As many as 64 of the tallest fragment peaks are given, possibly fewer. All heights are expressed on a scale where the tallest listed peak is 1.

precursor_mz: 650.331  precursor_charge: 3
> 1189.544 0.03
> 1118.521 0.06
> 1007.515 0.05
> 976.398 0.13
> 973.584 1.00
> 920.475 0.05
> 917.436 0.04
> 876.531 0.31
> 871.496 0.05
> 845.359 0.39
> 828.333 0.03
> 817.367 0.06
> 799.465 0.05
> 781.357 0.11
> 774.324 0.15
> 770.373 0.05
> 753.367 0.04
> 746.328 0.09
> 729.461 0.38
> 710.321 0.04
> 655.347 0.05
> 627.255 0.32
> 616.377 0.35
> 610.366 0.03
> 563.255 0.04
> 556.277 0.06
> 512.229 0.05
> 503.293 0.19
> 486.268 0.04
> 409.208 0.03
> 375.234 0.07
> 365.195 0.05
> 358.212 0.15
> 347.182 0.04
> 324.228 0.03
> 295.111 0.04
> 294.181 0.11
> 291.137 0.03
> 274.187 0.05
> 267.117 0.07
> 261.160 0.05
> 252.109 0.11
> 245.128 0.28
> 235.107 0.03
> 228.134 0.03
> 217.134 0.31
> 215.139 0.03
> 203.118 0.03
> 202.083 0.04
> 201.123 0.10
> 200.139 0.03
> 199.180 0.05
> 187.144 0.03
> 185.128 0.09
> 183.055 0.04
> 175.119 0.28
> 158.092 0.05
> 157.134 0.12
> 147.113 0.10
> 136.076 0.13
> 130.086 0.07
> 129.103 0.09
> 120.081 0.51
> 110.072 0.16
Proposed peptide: HNIM(ox)DFAMPFLIQTVR
Assignment confidence: firm, 99%
Calculated monoisotopic mass: 1947.9699 Da
Cleavages seen: 14 of 15
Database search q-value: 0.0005
Measured neutral mass: 1947.971 Da
Residues whose order the peaks leave open: H1-N2
Matched peaks:
m/z 175.119: y1
m/z 274.187: y2
m/z 375.234: y3
m/z 503.293: y4
m/z 616.377: y5
m/z 729.461: y6
m/z 876.531: y7
m/z 973.584: y8
m/z 252.109: b2
m/z 365.195: b3
m/z 512.229: b4
m/z 627.255: b5
m/z 774.324: b6
m/z 845.359: b7
m/z 976.398: b8
m/z 158.092: y1-NH3
m/z 358.212: y3-NH3
m/z 486.268: y4-NH3
m/z 347.182: b3-H2O
m/z 563.255: b5-CH4SO
m/z 710.321: b6-CH4SO
m/z 781.357: b7-CH4SO
m/z 828.333: b7-NH3
m/z 746.328: a6
m/z 817.367: a7
m/z 200.139: int(NI-CO)
m/z 201.123: int(TV)
m/z 217.134: int(PF-CO)
m/z 228.134: int(NI)
m/z 245.128: int(PF)
m/z 261.160: int(FL)
m/z 110.072: immonium H
m/z 120.081: immonium F

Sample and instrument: The study's record names Spodoptera frugiperda and Trichoplusia ni. Sample conditions: strain: Sf21; material: cells; extract: tryptic peptides, high pH reversed-phase prefractionated; method: MaxQuant Andromeda peak list, HCD FTMS. Enzyme used for proteolysis: trypsin. Multiply charged fragments may be listed at their singly charged m/z, since the data were charge-deconvoluted.